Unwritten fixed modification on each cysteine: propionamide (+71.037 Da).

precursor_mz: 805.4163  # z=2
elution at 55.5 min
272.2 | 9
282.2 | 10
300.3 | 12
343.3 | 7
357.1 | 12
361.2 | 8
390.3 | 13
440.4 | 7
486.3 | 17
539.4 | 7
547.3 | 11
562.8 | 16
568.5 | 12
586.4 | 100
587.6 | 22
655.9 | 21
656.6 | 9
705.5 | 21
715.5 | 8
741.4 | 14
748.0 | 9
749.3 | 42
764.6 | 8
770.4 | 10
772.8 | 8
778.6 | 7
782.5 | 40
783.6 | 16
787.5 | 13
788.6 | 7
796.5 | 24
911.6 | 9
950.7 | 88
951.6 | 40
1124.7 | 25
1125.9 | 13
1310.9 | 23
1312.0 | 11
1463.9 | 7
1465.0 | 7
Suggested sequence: [Acetyl]-ASVGECPAPVPVKDK
Match probability: 99%
Runners-up: none close
PTMs: acetylation on the N-terminus
Chemical formula: C70H116N18O23S
Calculated mass: 1608.8181 Da
Matched intensity: 77%
Bonds covered: 9 of 14
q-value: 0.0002
From protein: ATP synthase F(0) complex subunit f, mitochondrial (ATP5MF, P56134)
Residues: 2-16
Taxon: Homo sapiens
Order taken from the database: G4-E5, P7-A8, P9-V10, P11-V12, K13-D14
Fragment matches:
272.2 → a3
282.2 → b3-H2O
300.3 → b3
390.3 → y3
486.3 → b5
562.8 → y10 2+
568.5 → y5-H2O
586.4 → y5
655.9 → y12 2+
705.5 → y13 2+
749.3 → y14 2+
764.6 → y7-H2O
782.5 → y7
783.6 → y7 M+1
796.5 → parent-H2O 2+
950.7 → y9
951.6 → y9 M+1
1124.7 → y10
1125.9 → y10 M+1
1310.9 → y12
1312.0 → y12 M+1
1463.9 → b14
1465.0 → b14 M+1

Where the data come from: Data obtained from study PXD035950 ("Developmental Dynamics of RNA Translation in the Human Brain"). This sample is of Homo sapiens origin. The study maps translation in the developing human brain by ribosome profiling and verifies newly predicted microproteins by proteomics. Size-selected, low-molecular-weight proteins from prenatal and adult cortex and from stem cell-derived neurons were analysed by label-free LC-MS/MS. Recorded for this sample: material: neurons. Digested with trypsin. Acquisition: CID on LTQ Orbitrap Velos. The fragment scans are low resolution (about ±0.5 m/z).